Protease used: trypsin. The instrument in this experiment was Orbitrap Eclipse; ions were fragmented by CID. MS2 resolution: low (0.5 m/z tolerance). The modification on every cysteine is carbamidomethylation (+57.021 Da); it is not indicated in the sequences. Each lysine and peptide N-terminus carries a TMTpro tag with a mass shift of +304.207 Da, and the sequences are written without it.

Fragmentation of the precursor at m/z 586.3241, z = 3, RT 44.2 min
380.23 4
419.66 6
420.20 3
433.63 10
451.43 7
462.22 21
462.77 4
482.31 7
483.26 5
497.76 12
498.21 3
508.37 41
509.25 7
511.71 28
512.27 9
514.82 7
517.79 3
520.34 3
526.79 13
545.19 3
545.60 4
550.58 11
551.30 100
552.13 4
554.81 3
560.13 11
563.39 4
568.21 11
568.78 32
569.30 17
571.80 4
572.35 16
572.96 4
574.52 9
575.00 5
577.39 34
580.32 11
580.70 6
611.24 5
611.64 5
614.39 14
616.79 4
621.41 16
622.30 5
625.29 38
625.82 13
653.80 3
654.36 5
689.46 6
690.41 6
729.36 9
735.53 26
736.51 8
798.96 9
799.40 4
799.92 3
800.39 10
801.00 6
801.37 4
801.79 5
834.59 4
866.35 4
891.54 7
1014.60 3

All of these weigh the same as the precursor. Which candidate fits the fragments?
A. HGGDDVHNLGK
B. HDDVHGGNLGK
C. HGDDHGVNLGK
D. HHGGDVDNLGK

C = HGDDHGVNLGK.

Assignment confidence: 0.99
Ions assigned: 451.43 -> y1 | 462.22 -> b6²⁺ | 508.37 -> y2 | 509.25 -> y2 isotope | 511.71 -> b7²⁺ | 514.82 -> y7²⁺ | 568.78 -> b8²⁺ | 572.35 -> y8²⁺ | 580.32 -> parent-H2O³⁺ | 614.39 -> b3 | 621.41 -> y3 | 622.30 -> y3 isotope | 625.29 -> b9²⁺ | 729.36 -> b4 | 735.53 -> y4 | 736.51 -> y4 isotope | 834.59 -> y5 | 866.35 -> b5 | 891.54 -> y6